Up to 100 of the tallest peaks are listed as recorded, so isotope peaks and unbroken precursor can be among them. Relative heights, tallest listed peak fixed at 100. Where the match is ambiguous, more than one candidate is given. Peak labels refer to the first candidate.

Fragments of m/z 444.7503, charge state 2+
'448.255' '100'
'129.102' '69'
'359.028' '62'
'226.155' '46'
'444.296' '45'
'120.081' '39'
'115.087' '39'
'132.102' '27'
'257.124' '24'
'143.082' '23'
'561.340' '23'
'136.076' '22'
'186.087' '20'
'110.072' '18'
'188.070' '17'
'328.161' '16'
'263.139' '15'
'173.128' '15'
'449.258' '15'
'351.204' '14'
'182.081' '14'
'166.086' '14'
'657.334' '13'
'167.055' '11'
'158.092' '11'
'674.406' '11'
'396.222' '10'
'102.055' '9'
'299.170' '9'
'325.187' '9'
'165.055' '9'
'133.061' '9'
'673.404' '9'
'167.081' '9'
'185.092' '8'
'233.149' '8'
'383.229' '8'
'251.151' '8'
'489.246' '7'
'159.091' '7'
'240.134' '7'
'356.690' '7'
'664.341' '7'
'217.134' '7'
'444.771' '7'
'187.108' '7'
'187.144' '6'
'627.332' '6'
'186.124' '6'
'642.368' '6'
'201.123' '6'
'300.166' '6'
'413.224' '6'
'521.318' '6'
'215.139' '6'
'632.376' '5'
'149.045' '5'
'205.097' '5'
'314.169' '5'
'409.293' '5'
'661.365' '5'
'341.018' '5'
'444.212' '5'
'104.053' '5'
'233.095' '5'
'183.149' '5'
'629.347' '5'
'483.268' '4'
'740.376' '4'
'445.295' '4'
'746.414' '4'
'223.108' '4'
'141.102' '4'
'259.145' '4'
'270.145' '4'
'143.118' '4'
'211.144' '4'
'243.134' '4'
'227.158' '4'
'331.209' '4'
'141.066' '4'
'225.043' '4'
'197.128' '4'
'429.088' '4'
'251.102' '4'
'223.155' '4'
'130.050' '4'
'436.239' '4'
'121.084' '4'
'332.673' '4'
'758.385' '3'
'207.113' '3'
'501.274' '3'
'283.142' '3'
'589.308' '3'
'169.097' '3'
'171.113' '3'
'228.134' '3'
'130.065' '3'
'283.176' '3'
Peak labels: [(166.086, "y1+"), (223.108, "y2+"), (351.204, "y3+"), (448.255, "y4+"), (561.340, "y5+"), (632.376, "y6+"), (746.414, "y7+"), (143.082, "b2+"), (257.124, "b3+"), (328.161, "b4+"), (205.097, "y2-H2O+"), (325.187, "b7-NH3++"), (115.087, "a2+"), (300.166, "a4+"), (436.239, "precursor-NH3++"), (283.176, "internal PKG"), (299.170, "internal NAI"), (396.222, "internal NAIP"), (120.081, "imm(F)"), (121.084, "imm(F) 13C"), (449.258, "y4+ 13C")]
Peptide: AANAIPKGF
P(correct): 99%
Elemental formula: C41H65N11O11
Precursor error: -0.5 ppm
Intensity explained: 33%
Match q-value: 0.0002
Protein: Myosin-11 (MYH11, P35749)
Organism: Homo sapiens
Precursor neutral mass: 887.486 Da
Order not fixed by the main ion series: none

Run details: The sample material stems from Homo sapiens. Experimental condition: material: prefrontal cortex, sarkosyl-insoluble filament extract; clinical group: FTLD-TDP type C; extract: sarkosyl-insoluble, chymotrypsin digest; fraction: 2. The protease here was chymotrypsin. Instrument: Q Exactive Plus; fragmentation: HCD.